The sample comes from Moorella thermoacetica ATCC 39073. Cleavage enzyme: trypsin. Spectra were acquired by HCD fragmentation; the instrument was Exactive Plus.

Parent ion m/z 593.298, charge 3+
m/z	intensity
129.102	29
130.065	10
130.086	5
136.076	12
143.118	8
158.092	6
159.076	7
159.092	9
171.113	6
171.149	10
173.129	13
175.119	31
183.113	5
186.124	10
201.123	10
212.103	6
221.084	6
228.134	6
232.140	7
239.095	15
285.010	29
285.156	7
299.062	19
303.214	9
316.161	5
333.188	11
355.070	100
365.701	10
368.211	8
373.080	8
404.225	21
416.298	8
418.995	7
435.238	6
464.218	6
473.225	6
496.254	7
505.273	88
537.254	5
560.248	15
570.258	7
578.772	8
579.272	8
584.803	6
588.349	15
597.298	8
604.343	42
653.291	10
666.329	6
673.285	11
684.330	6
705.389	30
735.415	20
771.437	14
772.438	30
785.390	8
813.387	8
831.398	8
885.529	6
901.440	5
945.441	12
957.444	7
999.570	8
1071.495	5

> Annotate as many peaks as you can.
505.273 y5, 604.343 y6, 175.119 y1, 705.389 y7, 404.225 y4, 945.441 b9, 333.188 y3, 579.272 b11-H2O^2 M+1, 831.398 b8, 597.298 b6, 813.387 b8-H2O, 578.772 b11-H2O^2, 232.140 y2, 496.254 b5, 159.076 b2, 473.225 b9^2, 464.218 b9-H2O^2, 158.092 y1-NH3, 684.330 b7, 537.254 b10^2, 316.161 y3-NH3

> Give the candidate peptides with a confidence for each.
TGSLHTSFNQTVTATGR (confidence 0.99)

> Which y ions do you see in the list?
y1, y2, y3, y4, y5, y6 and y7.

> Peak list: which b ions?
b2, b5, b6, b7, b8, b9 and b10.